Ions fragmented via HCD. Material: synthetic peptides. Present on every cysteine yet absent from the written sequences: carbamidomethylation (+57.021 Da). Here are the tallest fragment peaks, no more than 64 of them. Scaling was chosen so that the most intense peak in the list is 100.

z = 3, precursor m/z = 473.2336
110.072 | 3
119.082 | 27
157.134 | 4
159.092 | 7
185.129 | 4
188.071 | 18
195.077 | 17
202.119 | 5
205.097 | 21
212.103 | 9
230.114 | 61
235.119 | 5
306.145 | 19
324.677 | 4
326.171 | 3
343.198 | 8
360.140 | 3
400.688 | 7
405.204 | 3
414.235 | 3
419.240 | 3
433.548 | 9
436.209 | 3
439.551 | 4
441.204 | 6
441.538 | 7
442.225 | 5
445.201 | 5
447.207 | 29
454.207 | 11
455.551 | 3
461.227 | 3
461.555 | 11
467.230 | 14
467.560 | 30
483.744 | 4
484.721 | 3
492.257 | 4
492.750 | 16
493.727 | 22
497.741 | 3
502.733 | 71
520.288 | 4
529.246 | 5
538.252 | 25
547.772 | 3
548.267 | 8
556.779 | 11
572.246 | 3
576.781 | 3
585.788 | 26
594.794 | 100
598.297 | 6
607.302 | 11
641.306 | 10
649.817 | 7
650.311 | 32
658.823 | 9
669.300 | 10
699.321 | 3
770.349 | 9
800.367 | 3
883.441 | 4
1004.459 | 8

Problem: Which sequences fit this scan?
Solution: {"TQLAPHTPHETW": "almost certain"}

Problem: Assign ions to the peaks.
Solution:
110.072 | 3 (imm H)
119.082 | 27 (?)
157.134 | 4 (LA-28 internal)
159.092 | 7 (imm W)
185.129 | 4 (LA internal)
188.071 | 18 (?)
195.077 | 17 (?)
202.119 | 5 (a2)
205.097 | 21 (y1)
212.103 | 9 (b2-18)
230.114 | 61 (b2)
235.119 | 5 (PH internal)
306.145 | 19 (y2)
324.677 | 4 (b6(2+))
326.171 | 3 (b3-17)
343.198 | 8 (b3)
360.140 | 3 (?)
400.688 | 7 (?)
405.204 | 3 (?)
414.235 | 3 (b4)
419.240 | 3 (LAPH internal)
433.548 | 9 (?)
436.209 | 3 (?)
439.551 | 4 (y11(3+))
441.204 | 6 (?)
441.538 | 7 (?)
442.225 | 5 (?)
445.201 | 5 (y7-18(2+))
447.207 | 29 (?)
454.207 | 11 (y7(2+))
455.551 | 3 (?)
461.227 | 3 (?)
461.555 | 11 (?)
467.230 | 14 (precursor-18(3+))
467.560 | 30 (precursor-17(3+))
483.744 | 4 (b9-17(2+))
484.721 | 3 (?)
492.257 | 4 (b9(2+))
492.750 | 16 (?)
493.727 | 22 (y8-18(2+))
497.741 | 3 (?)
502.733 | 71 (y8(2+))
520.288 | 4 (?)
529.246 | 5 (y9-18(2+))
538.252 | 25 (y9(2+))
547.772 | 3 (b10-18(2+))
548.267 | 8 (b10-17(2+))
556.779 | 11 (b10(2+))
572.246 | 3 (y4)
576.781 | 3 (?)
585.788 | 26 (y10-18(2+))
594.794 | 100 (y10(2+))
598.297 | 6 (b11-18(2+))
607.302 | 11 (b11(2+))
641.306 | 10 (?)
649.817 | 7 (y11-18(2+))
650.311 | 32 (y11-17(2+))
658.823 | 9 (y11(2+))
669.300 | 10 (y5)
699.321 | 3 (PHTPHE internal)
770.349 | 9 (y6)
800.367 | 3 (?)
883.441 | 4 (?)
1004.459 | 8 (y8)